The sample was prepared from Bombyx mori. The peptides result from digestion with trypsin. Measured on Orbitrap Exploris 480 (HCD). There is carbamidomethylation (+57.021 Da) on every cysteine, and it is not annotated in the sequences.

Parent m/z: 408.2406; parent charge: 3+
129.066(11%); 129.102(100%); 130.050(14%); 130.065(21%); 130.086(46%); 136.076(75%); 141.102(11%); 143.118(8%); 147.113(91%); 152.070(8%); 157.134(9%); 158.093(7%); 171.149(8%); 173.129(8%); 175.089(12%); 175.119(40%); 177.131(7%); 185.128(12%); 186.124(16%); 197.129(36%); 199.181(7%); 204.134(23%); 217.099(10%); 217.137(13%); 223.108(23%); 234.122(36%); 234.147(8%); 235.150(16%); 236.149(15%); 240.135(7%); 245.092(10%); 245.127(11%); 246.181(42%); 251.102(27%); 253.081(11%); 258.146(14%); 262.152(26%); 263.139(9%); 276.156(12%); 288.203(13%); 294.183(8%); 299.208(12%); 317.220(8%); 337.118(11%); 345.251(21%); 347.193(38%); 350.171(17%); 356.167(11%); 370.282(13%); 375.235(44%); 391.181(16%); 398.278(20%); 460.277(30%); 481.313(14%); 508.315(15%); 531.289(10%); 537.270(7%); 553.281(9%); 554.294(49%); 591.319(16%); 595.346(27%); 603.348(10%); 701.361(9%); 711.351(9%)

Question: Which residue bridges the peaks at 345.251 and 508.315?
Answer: Gap: 163.064 | Match: tyrosine (Y) | Residue mass: 163.063

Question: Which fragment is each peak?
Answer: 147.11 y1 +K; 246.18 y2 +V; 345.25 y3 +V; 173.13 y3(2+); 508.32 y4 +Y; 595.35 y5 +S; 299.21 b3 +KLG; 398.28 b4 +V; 129.10 y1-18; 130.09 y1-17; 141.10 b3-18(2+); 481.31 b5-18; 370.28 a4; 240.14 GVT-18 internal; 258.15 GVT internal; 350.17 SYV internal; 136.08 imm Y

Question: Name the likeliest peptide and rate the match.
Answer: KLGVTESYVVK (99%)

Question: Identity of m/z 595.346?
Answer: It is y5 at m/z 595.346: the last 5 residues (SYVVK), charge 1+.